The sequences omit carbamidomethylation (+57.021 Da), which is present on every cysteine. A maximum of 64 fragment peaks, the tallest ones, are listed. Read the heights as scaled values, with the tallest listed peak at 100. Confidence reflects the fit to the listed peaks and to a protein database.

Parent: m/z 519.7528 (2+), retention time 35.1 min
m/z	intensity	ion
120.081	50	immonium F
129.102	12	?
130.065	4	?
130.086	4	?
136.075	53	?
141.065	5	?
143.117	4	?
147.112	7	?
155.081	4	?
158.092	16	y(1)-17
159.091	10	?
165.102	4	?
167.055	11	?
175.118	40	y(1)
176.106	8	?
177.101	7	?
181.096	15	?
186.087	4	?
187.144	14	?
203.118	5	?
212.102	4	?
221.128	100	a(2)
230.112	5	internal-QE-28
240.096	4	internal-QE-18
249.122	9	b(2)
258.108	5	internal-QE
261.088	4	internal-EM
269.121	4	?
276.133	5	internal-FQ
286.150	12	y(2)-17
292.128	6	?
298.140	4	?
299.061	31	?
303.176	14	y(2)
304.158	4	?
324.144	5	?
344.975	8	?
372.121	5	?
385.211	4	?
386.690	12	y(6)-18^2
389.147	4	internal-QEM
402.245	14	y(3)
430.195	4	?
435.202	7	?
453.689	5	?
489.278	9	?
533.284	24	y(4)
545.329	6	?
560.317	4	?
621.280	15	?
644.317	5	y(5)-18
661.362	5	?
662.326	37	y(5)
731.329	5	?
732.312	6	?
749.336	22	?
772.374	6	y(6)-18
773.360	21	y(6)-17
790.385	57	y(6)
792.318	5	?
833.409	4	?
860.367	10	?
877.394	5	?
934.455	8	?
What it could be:
* TFQEMVQR | almost certain
Monoisotopic mass: 1037.4964 Da
Mass error: -5.2 ppm
Matched intensity: 55%
Cleavages seen: 6 of 7
Source protein: Anaphase-promoting complex subunit 2 (Anapc2, Q8BZQ7)
Taxon: Mus musculus
Neutral mass: 1037.491 Da
Likely co-fragmented peptide: YQQWMER, 2+, precursor 520.73. Ions: 292.128 -> b(2); 304.158 -> y(2); 435.202 -> y(3); 621.280 -> y(4); 749.336 -> y(5); 877.394 -> y(6)

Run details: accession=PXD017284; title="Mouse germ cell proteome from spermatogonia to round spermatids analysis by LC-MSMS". The sample was prepared from Mus musculus. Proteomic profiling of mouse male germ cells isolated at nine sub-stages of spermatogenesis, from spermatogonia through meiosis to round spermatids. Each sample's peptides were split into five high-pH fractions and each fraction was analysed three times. Conditions of this sample: material: male germ cells; fraction: fraction 2. The sample was digested using trypsin. Instrument: Q Exactive HF (fragmentation by HCD).